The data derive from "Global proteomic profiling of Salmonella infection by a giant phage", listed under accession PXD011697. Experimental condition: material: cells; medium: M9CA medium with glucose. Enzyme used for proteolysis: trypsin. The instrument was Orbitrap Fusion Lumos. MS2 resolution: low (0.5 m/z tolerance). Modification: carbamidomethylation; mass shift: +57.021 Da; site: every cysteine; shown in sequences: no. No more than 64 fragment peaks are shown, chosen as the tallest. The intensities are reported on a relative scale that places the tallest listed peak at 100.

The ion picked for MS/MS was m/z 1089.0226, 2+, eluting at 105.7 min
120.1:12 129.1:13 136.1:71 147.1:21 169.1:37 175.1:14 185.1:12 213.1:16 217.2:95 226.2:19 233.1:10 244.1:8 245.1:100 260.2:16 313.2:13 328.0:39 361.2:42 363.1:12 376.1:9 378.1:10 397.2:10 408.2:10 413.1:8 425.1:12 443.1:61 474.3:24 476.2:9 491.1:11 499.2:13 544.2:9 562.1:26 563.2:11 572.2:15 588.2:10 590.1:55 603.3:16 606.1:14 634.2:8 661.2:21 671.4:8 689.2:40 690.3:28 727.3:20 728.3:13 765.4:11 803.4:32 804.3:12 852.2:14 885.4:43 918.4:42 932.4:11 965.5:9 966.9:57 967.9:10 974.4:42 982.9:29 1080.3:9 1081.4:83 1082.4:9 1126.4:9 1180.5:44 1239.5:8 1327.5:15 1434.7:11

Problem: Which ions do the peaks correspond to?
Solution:
120.1  Imm-F
136.1  Imm-Y
147.1  y1
217.2  a2
245.1  b2
260.2  y2
361.2  y3
408.2  b3
474.3  y4
603.3  y5
690.3  y6
803.4  y7
804.3  y7 13C
885.4  y15²⁺
918.4  y8
966.9  y16²⁺
1081.4  y9
1082.4  y9 13C
1180.5  y10

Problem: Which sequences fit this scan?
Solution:
  LMYPDDDFVYDLSEITLK, probability 99%

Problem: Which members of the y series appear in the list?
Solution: y1, y2, y3, y4, y5, y6, y7, y8, y9, y10, y15 and y16.

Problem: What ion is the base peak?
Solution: Peak at m/z 245.1, assigned b2: the first 2 residues (LM), charge 1+.

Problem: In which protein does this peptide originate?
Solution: Uncharacterized protein (SPN3US_0114, G5DEK7), residues 104 to 121.

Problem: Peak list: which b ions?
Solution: b2 and b3.